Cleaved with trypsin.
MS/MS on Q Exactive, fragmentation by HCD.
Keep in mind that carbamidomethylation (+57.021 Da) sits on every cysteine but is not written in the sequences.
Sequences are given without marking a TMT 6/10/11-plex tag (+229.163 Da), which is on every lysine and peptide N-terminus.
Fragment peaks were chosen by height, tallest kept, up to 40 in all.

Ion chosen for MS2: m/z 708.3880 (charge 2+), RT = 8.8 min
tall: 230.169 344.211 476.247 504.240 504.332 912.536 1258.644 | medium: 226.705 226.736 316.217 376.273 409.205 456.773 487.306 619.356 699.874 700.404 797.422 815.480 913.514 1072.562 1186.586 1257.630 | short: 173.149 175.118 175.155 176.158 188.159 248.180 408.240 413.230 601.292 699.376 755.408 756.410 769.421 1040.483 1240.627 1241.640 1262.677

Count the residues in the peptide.
Its length is 8 residues.

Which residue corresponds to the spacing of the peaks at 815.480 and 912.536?
Observed 97.056, residue mass 97.053, matched to proline (P).

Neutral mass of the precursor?
Applying (m/z − 1.00728) × 2 yields 1414.761 Da.

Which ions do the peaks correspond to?
y1 (376.273), y2 (504.332), y3 (619.356), y5 (815.480), y5(2+) (408.240), y6 (912.536), y6(2+) (456.773), y7 (1072.562), b1 (344.211), b2 (504.240), b3 (601.292), b5 (797.422), b7 (1040.483), y2-NH3 (487.306), a1 (316.217), a2 (476.247), a5 (769.421), parent-H2O(2+) (699.376), parent-NH3(2+) (699.874), internal PPVD (409.205), intact tag (230.169)

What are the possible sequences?
1. NCPPVDQK	99%

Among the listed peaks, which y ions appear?
y1, y2, y3, y5, y6 and y7.

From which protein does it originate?
Alpha-dioxygenase 1 (DOX1, Q9SGH6), residues 115 to 122 (not unique: other genes encoding it, 3).

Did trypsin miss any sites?
No missed cleavages.